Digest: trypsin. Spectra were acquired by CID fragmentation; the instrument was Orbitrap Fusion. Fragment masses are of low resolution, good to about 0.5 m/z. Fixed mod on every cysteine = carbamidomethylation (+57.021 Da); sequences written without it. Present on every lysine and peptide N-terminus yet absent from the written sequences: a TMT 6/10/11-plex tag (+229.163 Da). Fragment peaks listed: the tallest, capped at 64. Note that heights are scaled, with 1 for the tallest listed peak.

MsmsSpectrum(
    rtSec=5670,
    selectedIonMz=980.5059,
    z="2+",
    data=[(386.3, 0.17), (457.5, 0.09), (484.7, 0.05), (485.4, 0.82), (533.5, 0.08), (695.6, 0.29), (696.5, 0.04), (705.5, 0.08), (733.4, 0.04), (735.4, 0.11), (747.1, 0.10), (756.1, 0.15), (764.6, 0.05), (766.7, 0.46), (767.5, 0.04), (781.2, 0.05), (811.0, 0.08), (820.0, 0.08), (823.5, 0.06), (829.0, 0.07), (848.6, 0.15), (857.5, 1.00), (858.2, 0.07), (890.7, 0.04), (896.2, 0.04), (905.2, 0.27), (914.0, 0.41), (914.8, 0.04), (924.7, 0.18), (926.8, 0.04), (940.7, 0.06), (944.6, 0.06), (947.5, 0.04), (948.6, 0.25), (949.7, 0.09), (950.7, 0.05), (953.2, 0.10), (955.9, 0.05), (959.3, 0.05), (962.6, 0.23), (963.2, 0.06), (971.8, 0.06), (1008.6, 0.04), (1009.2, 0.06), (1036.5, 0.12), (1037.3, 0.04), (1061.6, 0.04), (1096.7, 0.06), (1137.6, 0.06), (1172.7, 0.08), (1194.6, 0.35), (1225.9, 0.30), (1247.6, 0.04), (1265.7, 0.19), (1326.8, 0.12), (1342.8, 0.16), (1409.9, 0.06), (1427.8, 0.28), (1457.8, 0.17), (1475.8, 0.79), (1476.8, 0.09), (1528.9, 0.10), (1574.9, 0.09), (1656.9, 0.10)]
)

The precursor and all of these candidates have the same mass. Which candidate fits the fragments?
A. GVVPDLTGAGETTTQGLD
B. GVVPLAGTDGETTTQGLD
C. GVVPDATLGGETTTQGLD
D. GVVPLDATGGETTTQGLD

GVVPLAGTDGETTTQGLD (B).

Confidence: 99%
Assigned peaks: 533.5 y5 | 735.4 y7 +TT | 1036.5 y10 +DGE | 1137.6 y11 +T | 1194.6 y12 +G | 1265.7 y13 +A | 1475.8 y15 +PL | 1574.9 y16 +V | 386.3 b2 +GV | 485.4 b3 +V | 695.6 b5 +PL | 766.7 b6 +A | 823.5 b7 +G | 924.7 b8 +T | 1096.7 b10 +DG | 1225.9 b11 +E | 1326.8 b12 +T | 1427.8 b13 +T | 1528.9 b14 +T | 1247.6 y13-H2O | 1457.8 y15-H2O | 1409.9 b13-H2O | 457.5 a3 | 1656.9 b15 or y17-NH3 | 971.8 prec-H2O++ | 696.5 b5 iso1 | 767.5 b6 iso1 | 1476.8 y15 iso1